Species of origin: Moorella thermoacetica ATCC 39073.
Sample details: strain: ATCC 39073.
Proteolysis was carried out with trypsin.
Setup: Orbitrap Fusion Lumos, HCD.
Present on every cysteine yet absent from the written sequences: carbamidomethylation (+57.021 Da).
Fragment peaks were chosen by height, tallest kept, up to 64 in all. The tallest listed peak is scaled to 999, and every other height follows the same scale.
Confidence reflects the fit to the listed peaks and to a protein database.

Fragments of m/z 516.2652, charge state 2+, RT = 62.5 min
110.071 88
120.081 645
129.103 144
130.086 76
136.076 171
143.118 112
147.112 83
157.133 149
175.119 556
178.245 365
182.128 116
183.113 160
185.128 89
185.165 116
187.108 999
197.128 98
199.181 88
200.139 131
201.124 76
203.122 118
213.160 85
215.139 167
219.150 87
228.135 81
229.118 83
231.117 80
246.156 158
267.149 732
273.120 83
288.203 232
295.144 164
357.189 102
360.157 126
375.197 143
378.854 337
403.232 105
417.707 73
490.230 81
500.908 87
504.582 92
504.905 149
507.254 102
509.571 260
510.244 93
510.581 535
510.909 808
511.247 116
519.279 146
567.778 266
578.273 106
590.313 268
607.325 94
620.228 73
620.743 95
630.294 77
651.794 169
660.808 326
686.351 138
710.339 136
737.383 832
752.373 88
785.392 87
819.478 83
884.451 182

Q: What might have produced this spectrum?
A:
1. FFFASGVEK [confident, 99%]

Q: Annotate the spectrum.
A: 120.081 = Imm-F | 129.103 = y1-H2O | 130.086 = y1-NH3 | 147.112 = y1 | 267.149 = a2 | 295.144 = b2 | 507.254 = parent-H2O++ | 519.279 = y5 | 590.313 = y6 | 737.383 = y7 | 884.451 = y8

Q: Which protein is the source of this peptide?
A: RNA polymerase, sigma 54 subunit, RpoN/SigL (Moth_0261, Q2RLU3), residues 387 to 395 (other genes whose proteins hold it: 1).

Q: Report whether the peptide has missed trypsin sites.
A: No missed sites.